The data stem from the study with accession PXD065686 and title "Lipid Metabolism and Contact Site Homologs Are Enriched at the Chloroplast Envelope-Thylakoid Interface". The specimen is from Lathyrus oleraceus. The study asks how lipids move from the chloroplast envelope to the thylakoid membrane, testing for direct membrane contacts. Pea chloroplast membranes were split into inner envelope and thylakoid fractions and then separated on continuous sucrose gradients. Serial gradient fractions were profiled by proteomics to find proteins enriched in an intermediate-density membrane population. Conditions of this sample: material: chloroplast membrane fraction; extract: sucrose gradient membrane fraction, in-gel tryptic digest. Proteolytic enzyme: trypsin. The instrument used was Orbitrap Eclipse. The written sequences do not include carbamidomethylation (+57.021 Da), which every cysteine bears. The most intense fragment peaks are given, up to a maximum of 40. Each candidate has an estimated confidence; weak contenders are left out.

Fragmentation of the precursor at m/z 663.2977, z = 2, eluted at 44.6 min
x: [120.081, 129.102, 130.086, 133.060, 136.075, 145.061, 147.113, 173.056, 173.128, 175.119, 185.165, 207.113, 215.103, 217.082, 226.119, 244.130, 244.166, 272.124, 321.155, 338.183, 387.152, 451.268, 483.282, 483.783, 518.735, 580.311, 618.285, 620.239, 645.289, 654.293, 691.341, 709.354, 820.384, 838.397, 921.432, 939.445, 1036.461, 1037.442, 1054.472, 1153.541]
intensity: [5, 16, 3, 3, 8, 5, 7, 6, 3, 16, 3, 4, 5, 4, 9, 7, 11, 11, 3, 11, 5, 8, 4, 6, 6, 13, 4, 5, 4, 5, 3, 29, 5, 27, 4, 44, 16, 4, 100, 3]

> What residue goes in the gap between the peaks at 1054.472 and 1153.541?
The difference is 99.069, which corresponds to valine (V), residue mass 99.068.

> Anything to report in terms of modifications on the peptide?
Yes, deamidation on N1.

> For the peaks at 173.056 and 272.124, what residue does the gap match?
That is a gap of 99.068, so it matches valine (V) (residue mass 99.068).

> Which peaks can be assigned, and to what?
y1 +R (175.119) | y2 +Y (338.183) | y3 +I (451.268) | y4 +E (580.311) | y5 +E (709.354) | y6 +E (838.397) | y7 +T (939.445) | y8 +D (1054.472) | y9 +V (1153.541) | b2 +N[+0.9840]G (173.056) | b3 +V (272.124) | b4 +D (387.152) | y2-NH3 (321.155) | y5-H2O (691.341) | y6-H2O (820.384) | y7-H2O (921.432) | y8-H2O (1036.461) | y8-NH3 (1037.442) | y8-H2O 2+ (518.735) | a2 (145.061) | a3 (244.130) | precursor-H2O 2+ (654.293) | int(VD) (215.103) | int(DT) (217.082) | Imm-Y (136.075)

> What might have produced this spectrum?
N[+0.9840]GVDTEEEIYR (high)

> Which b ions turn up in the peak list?
b2, b3 and b4.

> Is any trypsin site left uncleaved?
Missed cleavages: none.

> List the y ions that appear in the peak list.
y1, y2, y3, y4, y5, y6, y7, y8 and y9.